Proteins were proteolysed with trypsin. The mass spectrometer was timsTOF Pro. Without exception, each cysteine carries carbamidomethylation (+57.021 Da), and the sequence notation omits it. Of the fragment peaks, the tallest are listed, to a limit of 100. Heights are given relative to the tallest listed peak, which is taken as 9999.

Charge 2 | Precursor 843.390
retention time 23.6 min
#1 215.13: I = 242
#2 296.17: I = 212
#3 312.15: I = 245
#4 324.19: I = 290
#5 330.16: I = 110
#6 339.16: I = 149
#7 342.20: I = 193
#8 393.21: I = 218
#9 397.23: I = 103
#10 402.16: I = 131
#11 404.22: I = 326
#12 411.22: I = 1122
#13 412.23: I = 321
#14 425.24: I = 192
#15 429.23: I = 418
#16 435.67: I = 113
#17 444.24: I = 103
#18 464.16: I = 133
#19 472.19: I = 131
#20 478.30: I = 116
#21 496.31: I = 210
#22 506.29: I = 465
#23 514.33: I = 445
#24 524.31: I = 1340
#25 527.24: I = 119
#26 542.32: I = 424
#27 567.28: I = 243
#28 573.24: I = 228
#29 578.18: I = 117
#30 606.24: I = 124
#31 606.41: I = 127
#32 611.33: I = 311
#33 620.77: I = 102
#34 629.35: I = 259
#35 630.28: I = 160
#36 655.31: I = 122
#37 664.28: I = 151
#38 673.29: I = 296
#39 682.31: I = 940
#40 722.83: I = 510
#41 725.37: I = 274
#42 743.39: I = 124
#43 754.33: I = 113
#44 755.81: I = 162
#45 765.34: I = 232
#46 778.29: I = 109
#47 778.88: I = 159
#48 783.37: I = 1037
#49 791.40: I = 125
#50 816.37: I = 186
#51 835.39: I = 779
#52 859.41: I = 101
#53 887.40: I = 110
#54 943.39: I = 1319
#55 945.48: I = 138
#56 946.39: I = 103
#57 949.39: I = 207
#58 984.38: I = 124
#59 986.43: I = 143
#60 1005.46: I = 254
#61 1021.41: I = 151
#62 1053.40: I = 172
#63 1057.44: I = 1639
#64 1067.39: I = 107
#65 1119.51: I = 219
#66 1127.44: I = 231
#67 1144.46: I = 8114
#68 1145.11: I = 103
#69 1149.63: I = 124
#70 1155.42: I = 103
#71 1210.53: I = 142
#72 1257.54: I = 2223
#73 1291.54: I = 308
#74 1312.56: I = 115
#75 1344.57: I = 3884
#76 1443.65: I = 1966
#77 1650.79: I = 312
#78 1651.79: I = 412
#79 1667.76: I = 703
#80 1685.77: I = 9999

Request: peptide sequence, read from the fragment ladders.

For the precursor at m/z 843.390 in charge state 2+, the neutral mass is 1684.765 Da.

The y series goes from the C-terminus, and its starting value is water plus a proton (19.018):
y? 404.22: +385.20 = a gap, left open
y? 567.28: +163.06 = Y
y? 682.31: +115.03 = D
y? 783.37: +101.06 = T
y? 943.39: +160.02 = C(+57.02)
y? 1057.44: +114.05 = N
y? 1144.46: +87.02 = S
y? 1257.54: +113.08 = L/I
y? 1344.57: +87.03 = S
y? 1443.65: +99.08 = V
Mass difference, last y ion to MH+: 242.12 = possibly E + L/I, or K + N (order not shown)

b series | from N-terminus | start H+ (1.007):
b? 342.20: +341.19 = a gap, left open
b? 429.23: +87.03 = S
b? 542.32: +113.09 = L/I
b? 629.35: +87.03 = S
b? 743.39: +114.04 = N
b? 1119.51: +376.12 = a gap, left open

Result: [242.12]VSLSNCTDY[385.20], incomplete where a mass is shown. Mass does not tell L from I, so L stands for either.

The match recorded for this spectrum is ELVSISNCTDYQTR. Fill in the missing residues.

242.12: EL, 242.127 by calculation
385.20: QTR, 385.207 by calculation
The whole peptide comes to 1684.773 Da, against 1684.765 measured.

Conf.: 99%
Ion assignments: a2 at 215.13, b3-H2O at 324.19, b3 at 342.20, y3 at 404.22, b4-H2O at 411.22, b4 at 429.23, a5 at 514.33, b5-H2O at 524.31, b5 at 542.32, y4 at 567.28, b6-H2O at 611.33, y10-NH3 2+ at 620.77, b6 at 629.35, y11-NH3 2+ at 664.28, y5 at 682.31, b7-H2O at 725.37, b7 at 743.39, y6-H2O at 765.34, y13 2+ at 778.88, y6 at 783.37, y7 at 943.39, y8 at 1057.44, b10 at 1119.51, y9-NH3 at 1127.44, y9 at 1144.46, y10 at 1257.54, y11 at 1344.57, y12 at 1443.65, precursor at 1685.77